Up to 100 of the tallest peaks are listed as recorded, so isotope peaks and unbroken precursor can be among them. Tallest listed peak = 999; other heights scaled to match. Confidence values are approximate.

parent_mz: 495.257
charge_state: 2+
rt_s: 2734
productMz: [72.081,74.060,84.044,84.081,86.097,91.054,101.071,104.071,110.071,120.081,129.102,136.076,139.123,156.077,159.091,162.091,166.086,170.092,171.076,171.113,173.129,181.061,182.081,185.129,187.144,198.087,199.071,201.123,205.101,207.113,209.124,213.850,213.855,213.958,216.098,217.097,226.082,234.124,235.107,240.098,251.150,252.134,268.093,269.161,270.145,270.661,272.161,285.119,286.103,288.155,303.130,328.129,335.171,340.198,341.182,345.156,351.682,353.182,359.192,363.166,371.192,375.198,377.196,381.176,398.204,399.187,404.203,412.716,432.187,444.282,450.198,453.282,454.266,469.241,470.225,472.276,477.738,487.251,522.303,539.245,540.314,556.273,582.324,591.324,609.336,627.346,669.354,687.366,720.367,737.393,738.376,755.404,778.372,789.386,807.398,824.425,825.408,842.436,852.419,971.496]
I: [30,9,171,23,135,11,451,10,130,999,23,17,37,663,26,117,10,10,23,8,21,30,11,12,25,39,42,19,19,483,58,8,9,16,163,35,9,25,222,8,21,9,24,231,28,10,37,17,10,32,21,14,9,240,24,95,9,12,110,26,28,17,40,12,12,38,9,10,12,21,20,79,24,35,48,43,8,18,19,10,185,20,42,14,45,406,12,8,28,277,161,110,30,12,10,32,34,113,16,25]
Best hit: FSQSSLALH, 99%
Formula: C44H68N12O14
Backbone bonds with an ion: 8 of 8
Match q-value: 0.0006
Protein match: Homeobox protein MOX-2 (MEOX2, P50222)
Position in protein: 22-30
Protein's organism: Homo sapiens
Residues whose order the peaks leave open: none
Annotation:
84.044: immonium Q-NH3
86.097: immonium L/I
101.071: immonium Q
110.071: immonium H
120.081: immonium F
156.077: y1+
173.129: internal-SL-CO
185.129: internal-LA
198.087: internal-SQ-H2O
201.123: internal-SL
207.113: a2+
216.098: internal-SQ
217.097: b2-H2O+
235.107: b2+
251.150: y2-H2O+
269.161: y2+
270.145: internal-SSL-H2O
270.661: y5++
272.161: internal-SLA
285.119: internal-SQS-H2O
288.155: internal-SSL
303.130: internal-SQS
335.171: a3+
340.198: y3+
345.156: b3-H2O+
359.192: internal-SSLA
363.166: b3+
412.716: y8-H2O++
432.187: b4-H2O+
450.198: b4+
453.282: y4+
522.303: y5-H2O+
540.314: y5+
609.336: y6-H2O+
627.346: y6+
737.393: y7-H2O+
738.376: y7-NH3+
755.404: y7+
824.425: y8-H2O+
825.408: y8-NH3+
842.436: y8+

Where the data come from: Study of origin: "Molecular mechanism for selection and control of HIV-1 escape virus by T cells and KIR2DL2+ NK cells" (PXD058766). Species listed for the study: Homo sapiens and Human immunodeficiency virus 1. Recorded for this sample: strain: CD4.221-C*12:02; material: B lymphoblastoid cells; treatment: HIV-1 NL4-3 PolV472A infection; genotype: virus Pol V472A mutant; time: 3 days post infection; extract: HLA class I peptides (W6/32 immunoprecipitation); fraction: odd fraction pool. The peptides were not produced by a protease digestion step. Instrument: Q Exactive HF.